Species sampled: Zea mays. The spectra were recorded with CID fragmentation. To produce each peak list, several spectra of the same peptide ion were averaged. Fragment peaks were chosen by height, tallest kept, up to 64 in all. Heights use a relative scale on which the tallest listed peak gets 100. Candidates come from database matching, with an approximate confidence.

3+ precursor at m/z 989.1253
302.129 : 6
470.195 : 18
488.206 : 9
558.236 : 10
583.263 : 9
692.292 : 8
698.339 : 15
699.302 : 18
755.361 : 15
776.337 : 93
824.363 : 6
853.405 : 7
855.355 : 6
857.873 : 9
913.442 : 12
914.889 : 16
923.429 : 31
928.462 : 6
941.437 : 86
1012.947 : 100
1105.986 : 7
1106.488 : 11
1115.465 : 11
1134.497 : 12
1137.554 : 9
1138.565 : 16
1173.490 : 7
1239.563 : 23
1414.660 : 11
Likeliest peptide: DVSWPLGWPVGGYPGPQGPYYC(+57.02)AAGADK (prob. 90%)
Chemical formula: C138H189N33O39S
Theoretical neutral mass: 2964.3541 Da
Cleavages seen: 12 of 27
Source protein: Glutamine synthetase root isozyme 1 (GLN6, P38559)
Protein positions: 138-165
Order taken from the database: D1-S3, P5-L6, P9-V10, P14-G15, P16-G18, P19-Y20, C22-K28
Assigned peaks: 302.129 is b3, 470.195 is b4-H2O, 488.206 is b4, 558.236 is y10(2+), 692.292 is y7, 698.339 is b6, 699.302 is y13(2+), 755.361 is b7, 776.337 is y15(2+), 855.355 is y8, 857.873 is y16(2+), 913.442 is a8, 914.889 is y18(2+), 923.429 is b8-H2O, 941.437 is b8, 1012.947 is y20(2+), 1105.986 is y21(2+), 1106.488 is y21(2+) isotope, 1115.465 is y10, 1134.497 is y22(2+), 1137.554 is b10, 1239.563 is y24(2+), 1414.660 is b13